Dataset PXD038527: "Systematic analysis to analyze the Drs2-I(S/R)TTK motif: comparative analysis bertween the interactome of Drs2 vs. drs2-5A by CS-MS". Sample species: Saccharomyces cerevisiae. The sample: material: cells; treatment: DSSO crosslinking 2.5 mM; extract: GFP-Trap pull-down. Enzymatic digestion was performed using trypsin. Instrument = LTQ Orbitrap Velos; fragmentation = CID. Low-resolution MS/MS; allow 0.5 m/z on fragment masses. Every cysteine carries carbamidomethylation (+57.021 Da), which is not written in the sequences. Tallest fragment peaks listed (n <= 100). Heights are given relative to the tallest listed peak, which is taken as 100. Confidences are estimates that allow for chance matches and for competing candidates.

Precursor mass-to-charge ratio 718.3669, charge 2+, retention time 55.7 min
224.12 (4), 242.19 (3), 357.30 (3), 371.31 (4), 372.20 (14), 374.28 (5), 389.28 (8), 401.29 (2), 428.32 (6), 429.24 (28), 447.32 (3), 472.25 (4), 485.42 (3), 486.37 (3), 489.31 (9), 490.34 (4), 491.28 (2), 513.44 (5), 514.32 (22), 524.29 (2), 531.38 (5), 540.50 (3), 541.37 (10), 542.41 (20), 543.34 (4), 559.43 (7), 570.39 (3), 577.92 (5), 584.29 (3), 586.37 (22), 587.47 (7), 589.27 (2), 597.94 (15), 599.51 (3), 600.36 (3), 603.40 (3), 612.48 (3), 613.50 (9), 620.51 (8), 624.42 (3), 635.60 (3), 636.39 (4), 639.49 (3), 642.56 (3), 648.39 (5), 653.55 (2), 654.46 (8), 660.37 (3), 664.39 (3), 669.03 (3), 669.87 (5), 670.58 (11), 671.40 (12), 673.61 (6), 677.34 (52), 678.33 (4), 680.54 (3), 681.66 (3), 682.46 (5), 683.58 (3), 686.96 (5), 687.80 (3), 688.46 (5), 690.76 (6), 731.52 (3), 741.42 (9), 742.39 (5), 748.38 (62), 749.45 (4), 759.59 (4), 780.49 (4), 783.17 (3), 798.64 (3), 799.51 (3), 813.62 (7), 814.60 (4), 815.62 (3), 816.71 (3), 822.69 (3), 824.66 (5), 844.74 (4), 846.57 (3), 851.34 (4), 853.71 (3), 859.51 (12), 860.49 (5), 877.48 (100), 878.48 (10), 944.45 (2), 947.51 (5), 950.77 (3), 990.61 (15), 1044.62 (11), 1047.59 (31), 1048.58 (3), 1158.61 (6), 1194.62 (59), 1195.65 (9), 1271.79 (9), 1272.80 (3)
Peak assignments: 224.12 b2-H2O+ | 242.19 b2+ | 357.30 y3-NH3+ | 371.31 b3-H2O+ | 372.20 b3-NH3+ | 374.28 y3+ | 389.28 b3+ | 428.32 b4-H2O+ | 429.24 b4-NH3+ | 472.25 y4-NH3+ | 489.31 y4+ | 531.38 a5+ | 541.37 b5-H2O+ | 542.41 b5-NH3+ | 543.34 b5-NH3+ isotope | 559.43 b5+ | 597.94 y11++ | 620.51 y5+ | 654.46 y12++ | 671.40 b6-NH3+ | 677.34 y6+ | 678.33 y6+ isotope | 688.46 b6+ | 741.42 b7-H2O+ | 748.38 y7+ | 749.45 y7+ isotope | 759.59 b7+ | 799.51 b8-NH3+ | 859.51 y8-H2O+ | 877.48 y8+ | 878.48 y8+ isotope | 947.51 b9+ | 990.61 y9+ | 1044.62 b10-H2O+ | 1047.59 y10+ | 1048.58 y10+ isotope | 1158.61 b11-H2O+ | 1194.62 y11+ | 1195.65 y11+ isotope | 1271.79 b12-H2O+ | 1272.80 b12-H2O+ isotope
Proposed peptide: QLFGIEAGMDNLK
Confidence in the match: very high, 99%
PTMs: none
Formula: C63H102N16O20S
Monoisotopic mass: 1434.7177 Da
Mass error: +1.1 ppm
Share of listed intensity explained: 69%
Bonds covered: 10 of 12
Observed mass: 1434.719 Da